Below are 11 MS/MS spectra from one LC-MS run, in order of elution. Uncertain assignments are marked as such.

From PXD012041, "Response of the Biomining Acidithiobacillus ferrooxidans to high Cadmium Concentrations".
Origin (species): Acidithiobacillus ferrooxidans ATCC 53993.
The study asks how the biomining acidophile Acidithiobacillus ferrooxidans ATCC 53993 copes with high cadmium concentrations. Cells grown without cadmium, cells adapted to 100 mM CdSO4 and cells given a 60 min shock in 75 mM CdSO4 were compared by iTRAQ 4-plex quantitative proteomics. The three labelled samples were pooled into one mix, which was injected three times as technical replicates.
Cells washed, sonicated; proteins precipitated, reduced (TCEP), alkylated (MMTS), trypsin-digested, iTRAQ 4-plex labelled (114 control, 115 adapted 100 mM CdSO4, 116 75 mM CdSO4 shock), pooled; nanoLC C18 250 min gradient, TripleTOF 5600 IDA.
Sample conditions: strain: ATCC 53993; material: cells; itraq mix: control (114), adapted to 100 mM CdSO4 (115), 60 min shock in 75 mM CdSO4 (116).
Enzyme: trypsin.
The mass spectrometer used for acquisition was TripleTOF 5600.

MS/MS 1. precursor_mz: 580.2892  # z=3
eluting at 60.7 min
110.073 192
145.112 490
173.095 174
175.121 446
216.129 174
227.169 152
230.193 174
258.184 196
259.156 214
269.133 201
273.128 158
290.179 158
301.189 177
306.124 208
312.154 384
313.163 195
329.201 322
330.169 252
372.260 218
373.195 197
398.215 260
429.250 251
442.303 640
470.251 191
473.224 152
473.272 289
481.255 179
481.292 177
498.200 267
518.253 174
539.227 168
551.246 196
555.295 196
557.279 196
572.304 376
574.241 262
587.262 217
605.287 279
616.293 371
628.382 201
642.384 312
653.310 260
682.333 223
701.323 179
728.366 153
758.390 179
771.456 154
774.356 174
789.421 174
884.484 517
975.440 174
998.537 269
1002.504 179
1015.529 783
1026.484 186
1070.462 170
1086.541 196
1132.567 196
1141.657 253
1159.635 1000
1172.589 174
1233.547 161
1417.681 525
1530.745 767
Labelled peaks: none
Plausible peptides: none found
Observed mass: 1737.846 Da

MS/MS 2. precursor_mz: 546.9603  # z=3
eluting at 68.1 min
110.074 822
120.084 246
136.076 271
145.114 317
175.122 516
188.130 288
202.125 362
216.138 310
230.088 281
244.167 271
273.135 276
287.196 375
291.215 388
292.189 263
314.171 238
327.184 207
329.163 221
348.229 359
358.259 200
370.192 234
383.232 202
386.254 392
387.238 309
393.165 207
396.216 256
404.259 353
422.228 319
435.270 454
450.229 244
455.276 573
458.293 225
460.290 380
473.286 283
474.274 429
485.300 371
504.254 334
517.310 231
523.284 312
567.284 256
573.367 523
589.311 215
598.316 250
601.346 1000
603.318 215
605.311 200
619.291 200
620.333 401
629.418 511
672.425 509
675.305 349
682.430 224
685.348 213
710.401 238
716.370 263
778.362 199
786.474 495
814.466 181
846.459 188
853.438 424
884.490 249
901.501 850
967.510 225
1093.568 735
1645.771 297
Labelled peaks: 601.346: b6, 901.501: y8, 455.276: b4-H2O, 573.367: y5, 175.122: y1, 786.474: y7, 853.438: b8, 386.254: b3, 460.290: y4, 473.286: b4, 884.490: y8-NH3, 710.401: y14-H2O²⁺, 358.259: a3
Plausible peptides:
#1 [+144.1021]-GLASAGHDNVLLATR	90%
Formula: C67[13C]3H119N22[15N]O22 | Calculated monoisotopic mass: 1637.8971 Da | Observed mass: 1637.859 Da | Stretches of unproven order: G1-A3, A5-G6, N9-V10, L12-T14

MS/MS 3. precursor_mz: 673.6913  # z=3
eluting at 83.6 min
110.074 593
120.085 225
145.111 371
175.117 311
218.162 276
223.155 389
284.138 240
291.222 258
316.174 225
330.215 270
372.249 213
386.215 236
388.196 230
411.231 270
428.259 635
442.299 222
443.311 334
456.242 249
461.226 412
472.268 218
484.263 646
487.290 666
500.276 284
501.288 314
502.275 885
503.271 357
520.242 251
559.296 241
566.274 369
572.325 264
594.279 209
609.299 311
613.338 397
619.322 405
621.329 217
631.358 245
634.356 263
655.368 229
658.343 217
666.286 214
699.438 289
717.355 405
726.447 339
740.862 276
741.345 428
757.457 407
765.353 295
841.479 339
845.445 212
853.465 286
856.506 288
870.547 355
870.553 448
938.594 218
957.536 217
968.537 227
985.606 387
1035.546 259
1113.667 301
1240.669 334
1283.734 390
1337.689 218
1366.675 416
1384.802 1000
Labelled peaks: none
Plausible peptides: no reliable match
Observed mass: 2018.052 Da

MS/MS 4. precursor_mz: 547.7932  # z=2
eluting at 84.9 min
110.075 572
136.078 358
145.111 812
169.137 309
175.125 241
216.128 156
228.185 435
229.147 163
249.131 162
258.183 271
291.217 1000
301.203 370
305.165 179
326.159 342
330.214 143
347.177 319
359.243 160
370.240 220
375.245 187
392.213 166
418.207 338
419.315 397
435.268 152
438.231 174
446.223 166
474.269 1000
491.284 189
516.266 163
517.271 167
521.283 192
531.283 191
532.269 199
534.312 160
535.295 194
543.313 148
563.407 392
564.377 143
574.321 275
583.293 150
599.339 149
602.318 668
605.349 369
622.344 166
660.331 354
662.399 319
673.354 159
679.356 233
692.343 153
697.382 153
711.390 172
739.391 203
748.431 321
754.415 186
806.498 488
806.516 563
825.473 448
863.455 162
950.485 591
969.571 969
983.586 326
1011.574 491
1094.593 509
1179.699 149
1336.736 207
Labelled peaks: 1094.593: parent, 660.331: b5, 418.207: b3, 748.431: y6, 531.283: b4, 305.165: y2-NH3, 863.455: y7, 435.268: y3
Plausible peptides:
#1 [+144.1021]-SDALEIFR	80%
Observed mass: 1093.572 Da

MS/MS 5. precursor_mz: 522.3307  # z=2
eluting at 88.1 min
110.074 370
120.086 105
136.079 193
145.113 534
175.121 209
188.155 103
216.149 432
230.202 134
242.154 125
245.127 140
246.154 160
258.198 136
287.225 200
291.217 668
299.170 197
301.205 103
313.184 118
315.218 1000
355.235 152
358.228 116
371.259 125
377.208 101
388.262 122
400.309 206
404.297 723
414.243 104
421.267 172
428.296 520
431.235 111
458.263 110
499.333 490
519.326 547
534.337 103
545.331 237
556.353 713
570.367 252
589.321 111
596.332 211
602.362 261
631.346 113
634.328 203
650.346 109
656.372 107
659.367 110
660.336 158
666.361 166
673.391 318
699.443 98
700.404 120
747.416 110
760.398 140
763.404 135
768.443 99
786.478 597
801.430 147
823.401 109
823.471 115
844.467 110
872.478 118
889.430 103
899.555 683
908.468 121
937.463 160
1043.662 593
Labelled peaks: 786.478: y7, 1043.662: parent, 499.333: b3, 673.391: y6, 570.367: b4, 545.331: y5, 175.121: y1, 245.127: y2-NH3, 258.198: b1, 230.202: a1, 656.372: y6-NH3
Plausible peptides:
#1 [+144.1021]-LLQAVISR	65%
Observed mass: 1042.647 Da

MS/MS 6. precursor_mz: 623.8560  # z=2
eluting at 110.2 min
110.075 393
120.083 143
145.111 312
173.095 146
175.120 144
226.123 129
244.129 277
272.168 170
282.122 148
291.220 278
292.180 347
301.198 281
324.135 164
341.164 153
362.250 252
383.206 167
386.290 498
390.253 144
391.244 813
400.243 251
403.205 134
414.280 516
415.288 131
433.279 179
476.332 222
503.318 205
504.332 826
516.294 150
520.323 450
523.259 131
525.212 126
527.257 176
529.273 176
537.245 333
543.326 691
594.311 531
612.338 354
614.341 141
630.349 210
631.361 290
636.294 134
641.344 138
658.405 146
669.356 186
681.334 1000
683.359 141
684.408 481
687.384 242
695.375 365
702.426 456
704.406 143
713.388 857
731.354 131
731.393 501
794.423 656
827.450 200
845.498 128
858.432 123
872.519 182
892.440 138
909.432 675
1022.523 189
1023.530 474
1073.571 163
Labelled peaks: none
Plausible peptides: unassigned
Observed mass: 1245.697 Da

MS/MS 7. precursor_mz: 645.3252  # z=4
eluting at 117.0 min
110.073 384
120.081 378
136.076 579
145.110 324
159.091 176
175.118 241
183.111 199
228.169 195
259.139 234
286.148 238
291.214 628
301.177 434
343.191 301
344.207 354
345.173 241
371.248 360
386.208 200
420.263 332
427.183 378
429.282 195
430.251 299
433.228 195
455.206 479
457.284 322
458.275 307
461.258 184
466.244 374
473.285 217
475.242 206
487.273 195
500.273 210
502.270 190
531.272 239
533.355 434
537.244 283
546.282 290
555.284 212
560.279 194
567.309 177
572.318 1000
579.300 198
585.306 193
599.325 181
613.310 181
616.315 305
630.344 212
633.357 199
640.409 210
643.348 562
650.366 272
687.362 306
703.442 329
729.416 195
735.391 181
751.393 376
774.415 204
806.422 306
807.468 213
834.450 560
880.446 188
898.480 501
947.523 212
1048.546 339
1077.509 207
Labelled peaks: none
Plausible peptides: unknown
Observed mass: 2577.272 Da

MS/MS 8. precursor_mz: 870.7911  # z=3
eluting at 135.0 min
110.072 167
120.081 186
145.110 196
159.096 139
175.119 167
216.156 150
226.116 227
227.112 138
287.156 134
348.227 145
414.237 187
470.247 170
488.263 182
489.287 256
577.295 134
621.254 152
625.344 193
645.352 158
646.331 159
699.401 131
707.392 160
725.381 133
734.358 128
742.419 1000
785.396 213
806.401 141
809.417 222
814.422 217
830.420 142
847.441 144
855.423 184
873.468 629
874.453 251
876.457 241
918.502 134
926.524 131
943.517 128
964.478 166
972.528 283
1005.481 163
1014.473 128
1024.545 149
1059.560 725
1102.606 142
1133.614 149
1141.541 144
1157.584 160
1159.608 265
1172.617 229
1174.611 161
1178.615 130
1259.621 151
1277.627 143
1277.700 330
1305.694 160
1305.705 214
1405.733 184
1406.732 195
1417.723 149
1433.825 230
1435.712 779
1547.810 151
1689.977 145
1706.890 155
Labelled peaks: none
Plausible peptides: no confident match
Observed mass: 2609.351 Da

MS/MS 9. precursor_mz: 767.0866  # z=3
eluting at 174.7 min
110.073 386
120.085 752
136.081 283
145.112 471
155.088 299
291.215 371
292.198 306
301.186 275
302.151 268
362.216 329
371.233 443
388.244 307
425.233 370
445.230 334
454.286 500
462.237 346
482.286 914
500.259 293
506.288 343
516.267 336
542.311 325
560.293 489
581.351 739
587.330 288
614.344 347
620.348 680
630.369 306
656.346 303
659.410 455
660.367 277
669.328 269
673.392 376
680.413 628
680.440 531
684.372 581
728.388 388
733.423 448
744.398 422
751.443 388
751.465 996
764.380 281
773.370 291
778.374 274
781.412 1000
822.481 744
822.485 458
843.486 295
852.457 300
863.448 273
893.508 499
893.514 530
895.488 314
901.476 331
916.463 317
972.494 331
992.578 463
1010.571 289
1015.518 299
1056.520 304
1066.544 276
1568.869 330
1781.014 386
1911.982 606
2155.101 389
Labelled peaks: none
Plausible peptides: not identified
Observed mass: 2298.238 Da

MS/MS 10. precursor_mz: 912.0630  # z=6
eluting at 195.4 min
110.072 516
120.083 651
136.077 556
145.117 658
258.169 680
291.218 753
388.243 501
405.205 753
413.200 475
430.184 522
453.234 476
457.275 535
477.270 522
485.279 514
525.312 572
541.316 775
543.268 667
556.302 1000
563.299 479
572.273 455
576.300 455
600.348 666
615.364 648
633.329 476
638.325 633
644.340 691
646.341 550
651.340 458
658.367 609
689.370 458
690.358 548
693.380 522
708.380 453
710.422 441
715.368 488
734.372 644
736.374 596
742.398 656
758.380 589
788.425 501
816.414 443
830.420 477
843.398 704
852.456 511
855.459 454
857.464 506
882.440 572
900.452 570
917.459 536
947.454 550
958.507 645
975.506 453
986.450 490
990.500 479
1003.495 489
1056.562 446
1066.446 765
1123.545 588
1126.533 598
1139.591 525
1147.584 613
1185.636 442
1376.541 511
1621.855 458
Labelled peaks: none
Plausible peptides: not identified
Observed mass: 5466.334 Da

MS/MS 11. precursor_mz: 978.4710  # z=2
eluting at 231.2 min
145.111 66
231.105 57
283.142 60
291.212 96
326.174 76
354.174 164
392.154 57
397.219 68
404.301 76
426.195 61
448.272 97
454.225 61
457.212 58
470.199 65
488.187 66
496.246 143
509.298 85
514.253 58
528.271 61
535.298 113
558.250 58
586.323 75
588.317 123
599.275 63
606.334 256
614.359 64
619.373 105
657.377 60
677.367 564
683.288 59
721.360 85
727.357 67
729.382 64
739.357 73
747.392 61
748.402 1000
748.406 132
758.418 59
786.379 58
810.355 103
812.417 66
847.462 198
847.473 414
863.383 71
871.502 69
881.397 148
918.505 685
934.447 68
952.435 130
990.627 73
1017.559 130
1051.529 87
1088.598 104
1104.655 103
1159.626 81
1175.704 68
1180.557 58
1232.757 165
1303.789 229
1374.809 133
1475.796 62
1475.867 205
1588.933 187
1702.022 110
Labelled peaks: none
Plausible peptides: unassigned
Observed mass: 1954.927 Da